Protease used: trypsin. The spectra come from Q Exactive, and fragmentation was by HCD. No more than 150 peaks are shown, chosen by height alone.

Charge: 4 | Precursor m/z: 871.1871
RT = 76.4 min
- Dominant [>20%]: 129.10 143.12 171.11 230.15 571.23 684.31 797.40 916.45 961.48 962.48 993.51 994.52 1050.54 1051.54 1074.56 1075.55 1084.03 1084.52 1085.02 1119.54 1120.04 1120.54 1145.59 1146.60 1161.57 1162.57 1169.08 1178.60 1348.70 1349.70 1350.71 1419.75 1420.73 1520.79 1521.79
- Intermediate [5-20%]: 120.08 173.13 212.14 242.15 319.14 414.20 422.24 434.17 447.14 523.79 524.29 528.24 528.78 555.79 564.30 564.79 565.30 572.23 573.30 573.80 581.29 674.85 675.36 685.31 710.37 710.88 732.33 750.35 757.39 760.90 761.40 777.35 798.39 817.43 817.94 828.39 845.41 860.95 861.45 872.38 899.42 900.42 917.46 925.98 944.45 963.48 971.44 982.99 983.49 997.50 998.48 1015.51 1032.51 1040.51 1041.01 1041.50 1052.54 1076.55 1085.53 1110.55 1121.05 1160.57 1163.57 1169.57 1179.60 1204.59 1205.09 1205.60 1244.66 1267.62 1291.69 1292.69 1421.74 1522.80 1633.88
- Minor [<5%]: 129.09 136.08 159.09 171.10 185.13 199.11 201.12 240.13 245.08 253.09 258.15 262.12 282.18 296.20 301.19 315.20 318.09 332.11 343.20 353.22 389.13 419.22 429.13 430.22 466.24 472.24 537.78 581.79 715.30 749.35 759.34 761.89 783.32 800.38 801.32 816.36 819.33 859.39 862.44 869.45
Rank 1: TKPTTNNFGIAVASDDESLTAGIQGPVLLHDHY
Match probability: 0.99
Modified residues: none
Elemental formula: C153H237N41O52
Calculated monoisotopic mass: 3480.7161 Da
Error: +0.9 ppm
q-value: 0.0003
Specificity: one end was not made by the enzyme
Fragment ions:
120.08 → imm. F
136.08 → imm. Y
143.12 → int GI-CO
171.11 → int GI
173.13 → int SL-CO
185.13 → int IA
199.11 → int PT
201.12 → int SL
212.14 → b2-H2O
230.15 → b2
240.13 → int VAS-H2O
242.15 → int IQ
245.08 → int DE
253.09 → int HD
258.15 → int VAS
262.12 → int NF
318.09 → int SDD
319.14 → y2
332.11 → int DES
343.20 → int LTAG
389.13 → int ASDD
414.20 → int PTTN
434.17 → y3
447.14 → int SDDE
472.24 → b9-H2O++
528.24 → int PTTNN
528.78 → b10-H2O++
537.78 → b10++
564.30 → b11-H2O++
564.79 → b11-NH3++
565.30 → b11-NH3++ M+1
571.23 → y4
572.23 → y4 M+1
573.30 → b11++
573.80 → b11++ M+1
581.29 → y10-NH3++
581.79 → y10-NH3++ M+1
674.85 → y12++
675.36 → y12++ M+1
684.31 → y5
685.31 → y5 M+1
710.37 → y13++
710.88 → y13++ M+1
757.39 → b7
760.90 → y14++
761.40 → y14++ M+1
797.40 → y6
817.43 → y15++
817.94 → y15++ M+1
860.95 → y16++
944.45 → b9-NH3
961.48 → b9
962.48 → b9 M+1
963.48 → b9 M+2
982.99 → y18++
983.49 → y18++ M+1
993.51 → y8
994.52 → y8 M+1
1032.51 → y9-H2O
1040.51 → y19++
1041.01 → y19++ M+1
1041.50 → y19++ M+2
1050.54 → y9
1051.54 → y9 M+1
1052.54 → y9 M+2
1074.56 → b10
1084.03 → y20++
1084.52 → y20++ M+1
1085.02 → y20++ M+2
1119.54 → y21++
1120.04 → y21++ M+1
1120.54 → y21++ M+2
1121.05 → y21++ M+3
1145.59 → b11
1146.60 → b11 M+1
1160.57 → y10-H2O
1161.57 → y10-NH3
1162.57 → y10-NH3 M+1
1163.57 → y10-NH3 M+2
1169.08 → y22++
1178.60 → y10
1179.60 → y10 M+1
1204.59 → y23++
1205.09 → y23++ M+1
1205.60 → y23++ M+2
1244.66 → b12
1291.69 → y11
1292.69 → y11 M+1
1348.70 → y12
1349.70 → y12 M+1
1350.71 → y12 M+2
1419.75 → y13
1520.79 → y14
1521.79 → y14 M+1
1522.80 → y14 M+2
1633.88 → y15